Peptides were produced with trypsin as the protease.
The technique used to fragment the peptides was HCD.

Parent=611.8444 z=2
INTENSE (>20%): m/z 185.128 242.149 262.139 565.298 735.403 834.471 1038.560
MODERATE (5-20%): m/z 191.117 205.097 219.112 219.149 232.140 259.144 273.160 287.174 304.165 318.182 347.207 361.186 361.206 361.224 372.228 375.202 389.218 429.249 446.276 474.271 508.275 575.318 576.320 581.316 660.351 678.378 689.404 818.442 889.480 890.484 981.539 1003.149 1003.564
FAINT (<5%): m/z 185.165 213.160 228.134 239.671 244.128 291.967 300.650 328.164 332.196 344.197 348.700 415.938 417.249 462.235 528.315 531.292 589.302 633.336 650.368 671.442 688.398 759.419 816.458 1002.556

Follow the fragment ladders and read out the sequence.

For the precursor at m/z 611.8444 in charge state 2+, the neutral mass is 1221.674 Da.

Take water plus a proton (19.018) as the start and read the y series from the C-terminus:
y2 262.139: +243.121 = a gap consistent with D + K, or R + S
y3 361.206: +99.067 = V
y4 508.275: +147.069 = F
y5 565.298: +57.023 = G
y6 678.378: +113.080 = L/I
y7 735.403: +57.025 = G
y8 834.471: +99.068 = V
y9 981.539: +147.068 = F
y10 1038.560: +57.021 = G
From: last y ion; to: whole peptide (MH+); difference: 184.12 = a gap consistent with A + L/I

Series: b; read from: N-terminus; start: a proton (1.007):
b2 185.128: +184.121 = a gap consistent with A + L/I
b3 242.149: +57.021 = G
b4 389.218: +147.069 = F

Result: [gap 184.121]GFVGLGFV[gap 243.121], incomplete where a mass is shown. Any L could be I.

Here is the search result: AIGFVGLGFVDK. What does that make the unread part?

184.121 = AI (calculated 184.121)
243.121 = DK (calculated 243.122)
Calculated mass 1221.676 Da; observed 1221.674 Da.

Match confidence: confident
Ions assigned: 1038.560 [y10] | 735.403 [y7] | 834.471 [y8] | 185.128 [b2] | 242.149 [b3] | 565.298 [y5] | 262.139 [y2] | 304.165 [int GFV] | 375.202 [int GLGF] | 678.378 [y6] | 361.224 [a4] | 981.539 [y9] | 205.097 [int GF] | 361.206 [y3] | 508.275 [y4] | 576.320 [y11²⁺] | 361.186 [int GFVG] | 318.182 [int IGF] | 389.218 [b4] | 228.134 [int GLG] | 244.128 [y2-H2O] | 417.249 [int IGFV] | 816.458 [y8-H2O]